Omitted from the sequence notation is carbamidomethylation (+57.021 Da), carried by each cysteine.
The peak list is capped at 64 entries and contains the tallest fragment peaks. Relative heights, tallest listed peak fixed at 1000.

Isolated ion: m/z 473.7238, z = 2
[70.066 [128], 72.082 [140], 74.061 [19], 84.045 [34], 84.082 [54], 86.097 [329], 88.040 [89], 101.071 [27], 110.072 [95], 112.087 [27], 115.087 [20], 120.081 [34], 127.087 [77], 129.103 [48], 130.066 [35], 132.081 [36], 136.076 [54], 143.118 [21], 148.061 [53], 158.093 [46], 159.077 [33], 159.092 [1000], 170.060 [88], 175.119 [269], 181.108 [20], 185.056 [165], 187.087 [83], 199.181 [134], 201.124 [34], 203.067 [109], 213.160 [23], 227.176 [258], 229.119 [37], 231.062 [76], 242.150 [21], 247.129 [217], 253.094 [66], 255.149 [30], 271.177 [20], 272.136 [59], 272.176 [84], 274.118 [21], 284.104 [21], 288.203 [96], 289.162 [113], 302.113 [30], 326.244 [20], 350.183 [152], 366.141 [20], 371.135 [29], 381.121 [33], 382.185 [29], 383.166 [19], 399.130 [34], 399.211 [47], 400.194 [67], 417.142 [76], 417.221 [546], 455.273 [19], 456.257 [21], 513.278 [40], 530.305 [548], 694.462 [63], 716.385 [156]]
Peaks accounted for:
y1 +R: 175.119
y2 +N: 289.162
y3 +Q: 417.221
y4 +I: 530.305
y5 +W: 716.385
b2 +DD: 231.062
b3 +W: 417.142
y1-NH3: 158.093
y2-NH3: 272.136
y3-H2O: 399.211
y3-NH3: 400.194
y4-NH3: 513.278
y5-NH3(2+): 350.183
b3-H2O: 399.130
a1: 88.040
a2: 203.067
internal IQ: 242.150
internal DW-CO: 274.118
internal DW: 302.113
Q-NH3 immonium: 84.045
L/I immonium: 86.097
Q immonium: 101.071
R-NH3 immonium: 112.087
W immonium: 159.092
Likeliest peptide: DDWIQNR
Estimated confidence: 99%
Close rivals: n/a
Calculated mass: 945.4304 Da; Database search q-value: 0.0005

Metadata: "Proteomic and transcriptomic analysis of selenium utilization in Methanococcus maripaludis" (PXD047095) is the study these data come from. Species of origin: Methanococcus maripaludis. Sample details: strain: JJ (DSM 2067); genome: CP026606; material: cells; medium: McSe medium. The peptides result from digestion with trypsin. Measured on Q Exactive (HCD).